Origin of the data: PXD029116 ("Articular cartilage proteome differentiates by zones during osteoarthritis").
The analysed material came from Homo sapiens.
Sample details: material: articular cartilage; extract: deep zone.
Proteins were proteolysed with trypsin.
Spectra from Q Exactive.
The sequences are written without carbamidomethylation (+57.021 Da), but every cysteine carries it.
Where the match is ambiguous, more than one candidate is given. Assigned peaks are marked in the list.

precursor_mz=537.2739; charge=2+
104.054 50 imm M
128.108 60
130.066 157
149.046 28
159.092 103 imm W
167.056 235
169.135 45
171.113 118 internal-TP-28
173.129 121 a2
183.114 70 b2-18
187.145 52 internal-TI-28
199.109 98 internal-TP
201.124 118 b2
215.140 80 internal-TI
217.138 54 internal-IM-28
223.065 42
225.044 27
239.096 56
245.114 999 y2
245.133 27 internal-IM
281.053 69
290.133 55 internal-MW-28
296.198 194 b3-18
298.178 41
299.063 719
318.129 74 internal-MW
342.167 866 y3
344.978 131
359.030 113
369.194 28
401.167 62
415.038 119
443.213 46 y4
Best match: VTIMWTPPE
ID confidence: near certain
Close rivals: none in contention
Mods: none; Theoretical neutral mass: 1072.5263 Da; Precursor error: +6.4 ppm; Matched intensity: 62%; Protein: Fibronectin (FN1, P02751); Precursor neutral mass: 1072.533 Da; Specificity: one end was not made by the enzyme; Order taken from the database: V1-T2, I3-W5, P8-E9